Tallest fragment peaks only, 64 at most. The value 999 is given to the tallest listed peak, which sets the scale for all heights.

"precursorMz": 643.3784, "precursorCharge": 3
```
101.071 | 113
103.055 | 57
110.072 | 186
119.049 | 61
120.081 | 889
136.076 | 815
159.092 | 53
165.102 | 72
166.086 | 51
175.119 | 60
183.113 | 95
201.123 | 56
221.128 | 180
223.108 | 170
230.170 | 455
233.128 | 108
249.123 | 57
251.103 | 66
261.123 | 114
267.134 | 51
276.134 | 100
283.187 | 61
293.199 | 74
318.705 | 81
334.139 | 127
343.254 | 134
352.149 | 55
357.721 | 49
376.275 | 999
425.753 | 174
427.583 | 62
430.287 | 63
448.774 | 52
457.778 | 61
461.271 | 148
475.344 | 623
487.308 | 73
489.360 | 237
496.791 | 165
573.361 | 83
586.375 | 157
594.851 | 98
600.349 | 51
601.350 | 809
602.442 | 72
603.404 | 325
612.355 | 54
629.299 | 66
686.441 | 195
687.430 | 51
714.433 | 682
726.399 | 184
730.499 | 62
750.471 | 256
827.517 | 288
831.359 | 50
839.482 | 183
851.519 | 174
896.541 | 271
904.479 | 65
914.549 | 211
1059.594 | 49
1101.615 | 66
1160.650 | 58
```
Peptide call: [+229.1629]-LSGNILSYTFQVK[+229.1629] (0.99)
PTMs: a TMT 6/10/11-plex tag on the N-terminus and a TMT 6/10/11-plex tag on K13 | Calculated mass: 1927.1184 Da | Explained intensity: 74% | Cleavages seen: 12 of 12 | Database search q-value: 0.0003 | Order not fixed by the main ion series: none
Peaks accounted for: 101.071 Imm-Q, 120.081 Imm-F, 136.076 Imm-Y, 183.113 int. LS-H2O, 201.123 int. LS, 221.128 int. TF-CO, 223.108 int. SY-CO, 230.170 whole tag, 249.123 int. TF, 251.103 int. SY, 276.134 int. FQ, 334.139 int. SYT-H2O, 343.254 b1, 352.149 int. SYT, 376.275 y1, 430.287 b2, 475.344 y2, 487.308 b3, 586.375 y3-NH3, 601.350 b4, 603.404 y3, 686.441 a5, 714.433 b5, 750.471 y4, 827.517 b6, 851.519 y5, 896.541 b7-H2O, 914.549 b7, 1059.594 b8-H2O, 1101.615 y7, 1160.650 b9-H2O
Likely also present: [+229.1629]-IGPDNLPYVQILK[+229.1629] (3+, m/z 643.39): 489.360 y2, 602.442 y3, 612.355 b4, 726.399 b5, 730.499 y4, 839.482 b6

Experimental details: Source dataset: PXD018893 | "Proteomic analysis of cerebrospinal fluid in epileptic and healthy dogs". The sample material stems from Canis lupus familiaris. Recorded for this sample: material: cerebrospinal fluid. The enzyme used for digestion was trypsin. The mass spectrometer was Q Exactive Plus.